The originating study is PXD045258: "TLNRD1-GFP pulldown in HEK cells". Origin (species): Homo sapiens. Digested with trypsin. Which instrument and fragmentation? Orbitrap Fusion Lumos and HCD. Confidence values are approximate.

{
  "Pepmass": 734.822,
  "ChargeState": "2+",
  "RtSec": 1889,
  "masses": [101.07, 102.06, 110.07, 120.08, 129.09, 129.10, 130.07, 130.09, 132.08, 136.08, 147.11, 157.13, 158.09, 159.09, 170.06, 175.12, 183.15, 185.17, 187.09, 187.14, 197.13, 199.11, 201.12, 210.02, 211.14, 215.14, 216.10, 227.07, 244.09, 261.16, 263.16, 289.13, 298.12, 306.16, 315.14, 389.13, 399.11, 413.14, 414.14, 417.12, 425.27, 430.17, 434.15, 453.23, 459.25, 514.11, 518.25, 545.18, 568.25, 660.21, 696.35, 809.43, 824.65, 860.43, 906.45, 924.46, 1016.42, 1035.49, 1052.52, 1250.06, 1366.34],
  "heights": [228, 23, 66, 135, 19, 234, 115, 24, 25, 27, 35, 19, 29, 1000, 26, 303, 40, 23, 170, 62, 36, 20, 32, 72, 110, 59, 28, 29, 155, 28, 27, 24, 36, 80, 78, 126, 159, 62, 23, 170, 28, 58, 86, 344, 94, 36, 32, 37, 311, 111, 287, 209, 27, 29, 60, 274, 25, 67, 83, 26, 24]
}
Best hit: C[Pyro-carbamidomethyl]SWQDLKDFMR
Confidence: moderate, 70%
Fragment assignments: 175.12 is y1, 306.16 is y2, 453.23 is y3, 568.25 is y4, 696.35 is y5, 809.43 is y6, 924.46 is y7, 1052.52 is y8, 417.12 is b3, 545.18 is b4, 660.21 is b5, 1016.42 is b8, 158.09 is y1-NH3, 289.13 is y2-NH3, 906.45 is y7-H2O, 1035.49 is y8-NH3, 518.25 is y8-NH3(2+), 399.11 is b3-H2O, 389.13 is a3, 216.10 is internal QD-CO, 244.09 is internal QD, 315.14 is internal WQ, 430.17 is internal WQD, 101.07 is Q immonium, 120.08 is F immonium, 159.09 is W immonium